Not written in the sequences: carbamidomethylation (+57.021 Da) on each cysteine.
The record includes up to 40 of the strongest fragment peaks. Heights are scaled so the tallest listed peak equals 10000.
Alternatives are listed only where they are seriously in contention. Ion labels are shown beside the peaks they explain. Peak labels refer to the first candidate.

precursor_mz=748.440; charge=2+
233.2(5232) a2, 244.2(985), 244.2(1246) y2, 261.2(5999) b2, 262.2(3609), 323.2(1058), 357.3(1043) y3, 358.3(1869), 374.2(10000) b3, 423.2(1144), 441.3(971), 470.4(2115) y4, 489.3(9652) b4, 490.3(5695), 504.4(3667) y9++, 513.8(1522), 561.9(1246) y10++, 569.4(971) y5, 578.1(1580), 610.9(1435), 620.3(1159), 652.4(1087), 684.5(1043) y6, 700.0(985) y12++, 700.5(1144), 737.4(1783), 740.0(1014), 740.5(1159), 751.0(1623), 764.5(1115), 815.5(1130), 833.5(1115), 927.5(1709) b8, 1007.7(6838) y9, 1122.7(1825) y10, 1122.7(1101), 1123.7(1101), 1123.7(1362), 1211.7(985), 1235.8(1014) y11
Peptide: PYIDPILDVILPK, probability 99%
Modified residues: none; Calculated mass: 1494.8698 Da; Explained intensity: 60%; Bond coverage: 9 of 12; Observed mass: 1494.865 Da

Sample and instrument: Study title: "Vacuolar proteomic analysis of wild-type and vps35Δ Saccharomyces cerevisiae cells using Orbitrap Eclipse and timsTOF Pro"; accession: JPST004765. Taxon: Saccharomyces cerevisiae. The sample: strain: BY4741; material: isolated vacuoles; genotype: vps35 deletion; time: stationary phase. Proteolytic enzyme: trypsin. Fragment tolerance: 0.5 m/z.